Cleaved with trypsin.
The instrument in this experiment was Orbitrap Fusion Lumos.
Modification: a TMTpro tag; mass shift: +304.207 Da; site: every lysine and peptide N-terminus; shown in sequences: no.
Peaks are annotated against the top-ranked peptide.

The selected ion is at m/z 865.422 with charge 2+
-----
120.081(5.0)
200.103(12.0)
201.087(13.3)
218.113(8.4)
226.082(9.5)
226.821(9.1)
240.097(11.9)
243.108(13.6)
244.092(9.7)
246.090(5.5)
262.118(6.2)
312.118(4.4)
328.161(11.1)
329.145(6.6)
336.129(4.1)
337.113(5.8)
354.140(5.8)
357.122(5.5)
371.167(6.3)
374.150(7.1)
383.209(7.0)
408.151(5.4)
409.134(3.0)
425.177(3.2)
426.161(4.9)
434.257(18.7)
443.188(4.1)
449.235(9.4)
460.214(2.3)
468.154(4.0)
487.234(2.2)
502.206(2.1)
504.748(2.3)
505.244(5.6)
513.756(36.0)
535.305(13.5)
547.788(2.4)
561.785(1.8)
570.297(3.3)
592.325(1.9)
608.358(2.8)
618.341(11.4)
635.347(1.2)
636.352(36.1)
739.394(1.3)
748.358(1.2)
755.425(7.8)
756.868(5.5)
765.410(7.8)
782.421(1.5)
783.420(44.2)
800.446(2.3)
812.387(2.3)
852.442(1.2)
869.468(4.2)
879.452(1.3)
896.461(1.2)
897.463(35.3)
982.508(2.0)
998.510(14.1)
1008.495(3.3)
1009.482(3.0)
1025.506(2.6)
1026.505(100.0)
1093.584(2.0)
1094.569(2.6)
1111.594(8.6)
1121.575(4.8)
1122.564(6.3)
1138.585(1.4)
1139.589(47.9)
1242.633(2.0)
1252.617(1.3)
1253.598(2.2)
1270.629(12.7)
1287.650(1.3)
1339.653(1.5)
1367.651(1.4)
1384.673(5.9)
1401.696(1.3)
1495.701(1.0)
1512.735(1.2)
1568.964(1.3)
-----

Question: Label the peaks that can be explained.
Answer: 218.113 = y2; 460.214 = y4; 434.257 = b1; 535.305 = b2; 636.352 = b3; 783.420 = b4; 897.463 = b5; 1026.505 = b6; 1139.589 = b7; 1270.629 = b8; 1384.673 = b9; 1512.735 = b10; 200.103 = y2-H2O; 201.087 = y2-NH3; 328.161 = y3-H2O; 329.145 = y3-NH3; 443.188 = y4-NH3; 618.341 = b3-H2O; 765.410 = b4-H2O; 879.452 = b5-H2O; 1008.495 = b6-H2O; 1009.482 = b6-NH3; 1121.575 = b7-H2O; 1122.564 = b7-NH3; 1252.617 = b8-H2O; 1253.598 = b8-NH3; 1367.651 = b9-NH3; 1495.701 = b10-NH3; 608.358 = a3; 755.425 = a4; 869.468 = a5; 998.510 = a6; 1111.594 = a7; 1242.633 = a8; 226.082 = internal NE-H2O; 243.108 = internal NQ; 244.092 = internal NE; 246.090 = internal MN; 262.118 = internal FN; 371.167 = internal NQQ; 374.150 = internal MNQ; 487.234 = internal LMNQ; 502.206 = internal MNQQ; 120.081 = imm. F

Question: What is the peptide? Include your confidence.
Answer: ETTFNELMNQQA
Assignment confidence: 99%